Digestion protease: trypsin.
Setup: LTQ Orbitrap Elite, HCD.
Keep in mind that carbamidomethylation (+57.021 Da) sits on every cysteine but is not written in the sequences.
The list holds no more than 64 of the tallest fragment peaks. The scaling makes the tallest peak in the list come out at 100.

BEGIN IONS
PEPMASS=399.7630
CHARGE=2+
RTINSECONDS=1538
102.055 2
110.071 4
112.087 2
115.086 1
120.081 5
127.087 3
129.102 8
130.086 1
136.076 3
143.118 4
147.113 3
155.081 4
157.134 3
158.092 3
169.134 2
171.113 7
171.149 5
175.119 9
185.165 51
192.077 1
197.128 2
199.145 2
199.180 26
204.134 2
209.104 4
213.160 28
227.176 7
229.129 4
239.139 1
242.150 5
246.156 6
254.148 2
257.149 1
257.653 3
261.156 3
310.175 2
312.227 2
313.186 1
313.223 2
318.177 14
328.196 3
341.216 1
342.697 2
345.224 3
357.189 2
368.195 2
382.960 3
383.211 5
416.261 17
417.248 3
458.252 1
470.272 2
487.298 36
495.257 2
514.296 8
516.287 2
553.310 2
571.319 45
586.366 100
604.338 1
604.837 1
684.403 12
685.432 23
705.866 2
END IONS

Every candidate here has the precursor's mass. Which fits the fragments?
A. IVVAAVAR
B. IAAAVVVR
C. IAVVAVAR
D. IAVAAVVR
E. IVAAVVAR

Answer: A
The counts of b and y ions that match are 9 for A, 2 for B, 5 for C, 2 for D and 6 for E.

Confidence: 0.99
Explained peaks: 112.087 [imm R-NH3] | 143.118 [internal VA-CO] | 158.092 [y1-NH3] | 171.113 [internal VA] | 171.149 [internal VV-CO] | 175.119 [y1] | 185.165 [a2] | 199.145 [internal VV] | 213.160 [b2] | 229.129 [y2-NH3] | 242.150 [internal VAA] | 246.156 [y2] | 312.227 [b3] | 313.186 [internal AAVA] | 328.196 [y3-NH3] | 341.216 [internal VVAA] | 345.224 [y3] | 416.261 [y4] | 470.272 [y5-NH3] | 487.298 [y5] | 586.366 [y6] | 685.432 [y7]